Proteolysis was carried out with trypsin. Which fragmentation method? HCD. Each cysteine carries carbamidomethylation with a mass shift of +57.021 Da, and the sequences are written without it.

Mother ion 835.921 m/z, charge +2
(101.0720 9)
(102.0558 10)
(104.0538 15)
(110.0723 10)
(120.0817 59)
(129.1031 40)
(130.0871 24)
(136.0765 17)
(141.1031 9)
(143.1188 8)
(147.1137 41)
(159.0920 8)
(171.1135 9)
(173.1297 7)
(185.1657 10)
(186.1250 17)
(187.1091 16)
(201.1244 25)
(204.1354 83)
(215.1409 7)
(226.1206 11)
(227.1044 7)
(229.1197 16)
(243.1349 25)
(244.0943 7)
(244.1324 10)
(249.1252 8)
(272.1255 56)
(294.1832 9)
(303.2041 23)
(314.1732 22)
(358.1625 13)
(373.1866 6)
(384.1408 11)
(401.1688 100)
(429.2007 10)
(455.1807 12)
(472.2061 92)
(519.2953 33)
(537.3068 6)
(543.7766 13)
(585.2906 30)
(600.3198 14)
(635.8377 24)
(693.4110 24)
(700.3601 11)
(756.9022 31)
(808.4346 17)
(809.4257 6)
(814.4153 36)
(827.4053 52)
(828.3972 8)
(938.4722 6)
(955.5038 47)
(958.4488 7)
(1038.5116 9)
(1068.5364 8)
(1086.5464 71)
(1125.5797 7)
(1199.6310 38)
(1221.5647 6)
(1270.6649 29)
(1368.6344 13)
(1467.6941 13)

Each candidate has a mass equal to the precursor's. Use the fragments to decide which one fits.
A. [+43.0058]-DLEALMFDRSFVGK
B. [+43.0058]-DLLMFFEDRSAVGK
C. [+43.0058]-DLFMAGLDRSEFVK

Best fit: A

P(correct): 99%
Ion assignments:
* 102.0558 = imm. E
* 104.0538 = imm. M
* 120.0817 = imm. F
* 129.1031 = y1-H2O
* 130.0871 = y1-NH3
* 147.1137 = y1
* 186.1250 = y2-H2O
* 187.1091 = y2-NH3
* 204.1354 = y2
* 215.1409 = internal LE-CO
* 243.1349 = internal LE
* 244.1324 = a2
* 272.1255 = b2
* 303.2041 = y3
* 314.1732 = internal LEA
* 401.1688 = b3
* 472.2061 = b4
* 519.2953 = y5-H2O
* 537.3068 = y5
* 543.7766 = y9²⁺
* 585.2906 = b5
* 600.3198 = y10²⁺
* 635.8377 = y11²⁺
* 693.4110 = y6
* 700.3601 = y12²⁺
* 756.9022 = y13²⁺
* 808.4346 = y7
* 827.4053 = precursor-NH3²⁺
* 938.4722 = y8-NH3
* 955.5038 = y8
* 1068.5364 = y9-H2O
* 1086.5464 = y9
* 1199.6310 = y10
* 1221.5647 = b10
* 1270.6649 = y11
* 1368.6344 = b11
* 1467.6941 = b12